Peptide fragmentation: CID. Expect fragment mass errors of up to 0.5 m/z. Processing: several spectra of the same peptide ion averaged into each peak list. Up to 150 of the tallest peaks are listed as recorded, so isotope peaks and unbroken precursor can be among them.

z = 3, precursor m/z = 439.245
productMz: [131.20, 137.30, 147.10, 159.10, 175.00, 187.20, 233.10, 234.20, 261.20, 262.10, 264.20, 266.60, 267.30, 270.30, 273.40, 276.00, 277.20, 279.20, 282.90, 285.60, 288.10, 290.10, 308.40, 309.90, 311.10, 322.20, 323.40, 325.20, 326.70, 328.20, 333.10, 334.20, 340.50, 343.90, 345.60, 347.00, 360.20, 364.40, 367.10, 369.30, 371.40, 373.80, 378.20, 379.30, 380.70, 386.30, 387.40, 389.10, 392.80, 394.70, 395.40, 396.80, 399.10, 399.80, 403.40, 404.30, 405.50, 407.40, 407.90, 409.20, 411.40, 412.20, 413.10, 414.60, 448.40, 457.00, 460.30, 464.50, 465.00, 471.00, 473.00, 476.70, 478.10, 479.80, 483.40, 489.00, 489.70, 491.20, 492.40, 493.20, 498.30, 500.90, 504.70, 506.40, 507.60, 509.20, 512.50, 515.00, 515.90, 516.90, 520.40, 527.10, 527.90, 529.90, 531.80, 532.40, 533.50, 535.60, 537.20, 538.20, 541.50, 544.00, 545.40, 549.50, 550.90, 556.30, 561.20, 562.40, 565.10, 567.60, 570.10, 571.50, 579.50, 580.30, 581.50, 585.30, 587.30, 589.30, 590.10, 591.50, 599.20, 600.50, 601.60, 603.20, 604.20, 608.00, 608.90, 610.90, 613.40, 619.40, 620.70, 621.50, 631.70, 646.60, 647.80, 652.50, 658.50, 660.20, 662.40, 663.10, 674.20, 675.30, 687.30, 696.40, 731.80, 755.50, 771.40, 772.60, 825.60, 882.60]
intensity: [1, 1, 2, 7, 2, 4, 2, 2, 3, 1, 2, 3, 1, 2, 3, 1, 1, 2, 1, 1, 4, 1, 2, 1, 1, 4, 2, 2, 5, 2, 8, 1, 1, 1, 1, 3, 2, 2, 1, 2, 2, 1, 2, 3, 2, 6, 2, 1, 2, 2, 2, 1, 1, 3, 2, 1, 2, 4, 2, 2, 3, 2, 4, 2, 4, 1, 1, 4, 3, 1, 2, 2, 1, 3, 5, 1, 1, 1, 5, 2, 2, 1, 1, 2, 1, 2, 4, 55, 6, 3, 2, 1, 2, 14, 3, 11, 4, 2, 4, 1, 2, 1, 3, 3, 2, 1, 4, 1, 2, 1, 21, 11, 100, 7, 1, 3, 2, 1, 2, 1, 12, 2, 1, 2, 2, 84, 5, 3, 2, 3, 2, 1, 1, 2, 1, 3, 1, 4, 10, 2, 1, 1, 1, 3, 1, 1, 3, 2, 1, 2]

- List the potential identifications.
  1. TGETRPLLDVSK	0.99

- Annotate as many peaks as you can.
  333.10 -> y3, 771.40 -> y7, 515.00 -> y9++, 579.50 -> y10++, 608.00 -> y11++, 159.10 -> b2, 288.10 -> b3, 545.40 -> b5, 599.20 -> y11-H2O++ or y11-NH3++

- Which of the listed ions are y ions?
  y3, y7, y9, y10 and y11.

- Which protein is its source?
  Oxysterol-binding protein homolog C23B6.01c (SPCC23B6.01c, Q9UUA1), residues 274 to 285.

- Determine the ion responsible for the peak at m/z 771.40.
  The signal at m/z 771.40 is annotated y7: the last 7 residues (PLLDVSK), charge 1+.

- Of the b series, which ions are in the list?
  b2, b3 and b5.